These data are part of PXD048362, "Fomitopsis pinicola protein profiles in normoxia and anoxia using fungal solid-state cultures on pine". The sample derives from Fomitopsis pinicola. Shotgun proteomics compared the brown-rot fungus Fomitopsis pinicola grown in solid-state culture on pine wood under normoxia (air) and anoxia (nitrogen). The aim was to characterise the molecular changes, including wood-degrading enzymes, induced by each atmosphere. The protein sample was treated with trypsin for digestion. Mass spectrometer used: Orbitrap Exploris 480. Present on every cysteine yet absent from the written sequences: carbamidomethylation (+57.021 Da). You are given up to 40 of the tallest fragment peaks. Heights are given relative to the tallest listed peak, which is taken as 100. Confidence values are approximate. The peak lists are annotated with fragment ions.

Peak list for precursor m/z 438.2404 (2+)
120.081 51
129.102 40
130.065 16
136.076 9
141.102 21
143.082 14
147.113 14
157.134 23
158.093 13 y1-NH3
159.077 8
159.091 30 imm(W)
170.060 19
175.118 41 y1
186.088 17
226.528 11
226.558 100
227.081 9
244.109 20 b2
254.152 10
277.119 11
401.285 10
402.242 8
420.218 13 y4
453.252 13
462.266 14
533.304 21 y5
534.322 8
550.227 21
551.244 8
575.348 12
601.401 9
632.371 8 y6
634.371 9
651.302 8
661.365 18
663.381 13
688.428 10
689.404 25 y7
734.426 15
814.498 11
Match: WGVISTGR
Estimated probability: 99%
Matched intensity: 23%
Bonds covered: 5 of 7
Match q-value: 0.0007
Order taken from the database: S5-G7